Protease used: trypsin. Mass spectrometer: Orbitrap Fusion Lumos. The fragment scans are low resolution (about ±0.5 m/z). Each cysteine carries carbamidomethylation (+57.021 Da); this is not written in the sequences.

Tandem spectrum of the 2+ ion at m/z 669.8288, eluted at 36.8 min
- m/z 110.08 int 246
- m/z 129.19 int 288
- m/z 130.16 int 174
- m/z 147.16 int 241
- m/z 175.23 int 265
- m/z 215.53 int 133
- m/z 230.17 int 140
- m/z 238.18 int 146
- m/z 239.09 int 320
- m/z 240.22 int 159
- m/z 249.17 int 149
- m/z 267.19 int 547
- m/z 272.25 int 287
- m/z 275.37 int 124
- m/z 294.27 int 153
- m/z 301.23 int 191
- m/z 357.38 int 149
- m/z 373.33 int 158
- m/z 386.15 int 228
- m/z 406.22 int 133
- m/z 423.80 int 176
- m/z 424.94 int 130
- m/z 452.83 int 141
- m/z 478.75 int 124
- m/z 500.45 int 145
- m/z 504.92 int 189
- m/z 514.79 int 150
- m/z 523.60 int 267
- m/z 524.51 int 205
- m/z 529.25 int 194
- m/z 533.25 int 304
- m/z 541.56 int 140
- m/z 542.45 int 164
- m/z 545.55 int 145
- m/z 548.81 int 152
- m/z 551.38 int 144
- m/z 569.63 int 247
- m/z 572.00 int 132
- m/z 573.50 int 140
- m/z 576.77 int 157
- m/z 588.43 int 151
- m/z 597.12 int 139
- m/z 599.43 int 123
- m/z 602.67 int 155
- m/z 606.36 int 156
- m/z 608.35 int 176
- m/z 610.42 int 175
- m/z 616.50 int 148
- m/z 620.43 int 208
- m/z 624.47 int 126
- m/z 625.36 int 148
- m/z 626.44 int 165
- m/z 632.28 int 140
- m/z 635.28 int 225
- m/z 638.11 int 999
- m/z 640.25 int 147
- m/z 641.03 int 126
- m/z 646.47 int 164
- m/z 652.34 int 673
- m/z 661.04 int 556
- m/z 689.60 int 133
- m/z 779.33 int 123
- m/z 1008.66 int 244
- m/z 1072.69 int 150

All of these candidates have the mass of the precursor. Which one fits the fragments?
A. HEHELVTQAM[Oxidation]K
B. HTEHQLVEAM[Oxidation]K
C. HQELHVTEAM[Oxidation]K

A fits best.

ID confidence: 99%
Assignments:
147.16 y1+ +K
294.27 y2+ +M[Oxidation]
1072.69 y9+
267.19 b2+ +HE
533.25 b4+ +HE
646.47 b5+ +L
129.19 y1-H2O+
249.17 b2-H2O+
386.15 b3-H2O+
239.09 a2+
661.04 parent-H2O++